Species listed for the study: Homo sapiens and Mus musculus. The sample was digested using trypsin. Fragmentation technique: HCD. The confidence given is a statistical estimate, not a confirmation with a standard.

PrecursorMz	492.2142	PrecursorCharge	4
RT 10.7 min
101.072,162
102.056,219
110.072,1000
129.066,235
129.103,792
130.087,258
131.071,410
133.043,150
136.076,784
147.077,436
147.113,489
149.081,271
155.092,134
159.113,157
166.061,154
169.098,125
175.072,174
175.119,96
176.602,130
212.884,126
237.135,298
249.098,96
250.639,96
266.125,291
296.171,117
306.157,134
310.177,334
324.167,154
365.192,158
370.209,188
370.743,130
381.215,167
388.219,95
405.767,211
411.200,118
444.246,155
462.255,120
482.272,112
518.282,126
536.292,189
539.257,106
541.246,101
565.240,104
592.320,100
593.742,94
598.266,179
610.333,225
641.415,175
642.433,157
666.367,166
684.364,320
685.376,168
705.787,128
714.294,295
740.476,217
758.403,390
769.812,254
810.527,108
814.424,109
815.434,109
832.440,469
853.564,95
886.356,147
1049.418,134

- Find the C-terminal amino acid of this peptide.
  K, that is, lysine.

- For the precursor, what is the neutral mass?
  1964.828 Da, which is the difference m/z − 1.00728 multiplied by 4.

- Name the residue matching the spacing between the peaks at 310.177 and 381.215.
  The residue matching the gap of 71.038 is alanine (A), residue mass 71.037.

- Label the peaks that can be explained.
  y1 +K at 147.113, y2 +Y at 310.177, y3 +A at 381.215, y4 +C[Carbamidomethyl] at 541.246, y5 +G at 598.266, y7 +C[Carbamidomethyl]Q at 886.356, y8 +Y at 1049.418, y9(2+) +H at 593.742, y12(2+) +PGS at 714.294, b2 +SS at 175.072, b4 +VH at 411.200, b5 +Q at 539.257, y1-18 at 129.103, y1-17 at 130.087, y12-17(2+) at 705.787, y13-17(2+) at 769.812, a2 at 147.077, internal SVH-18 at 306.157, internal SVH at 324.167, internal VHQ at 365.192, immonium Q at 101.072, immonium H at 110.072, immonium C(cam) at 133.043, immonium Y at 136.076

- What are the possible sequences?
  SSVHQPGSHYC[Carbamidomethyl]QGC[Carbamidomethyl]AYK, probability 99%

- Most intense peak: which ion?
  mz=110.072; ion=immonium H; description=the immonium ion of histidine

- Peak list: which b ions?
  b2, b4 and b5.

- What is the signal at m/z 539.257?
  The ion at m/z 539.257 is b5, corresponding to the first 5 residues (SSVHQ), charge 1+.

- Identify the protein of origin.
  Cysteine-rich PDZ-binding protein (CRIPT, Q9P021, Homo sapiens), residues 63 to 79; the same sequence is also encoded elsewhere (other genes: 1).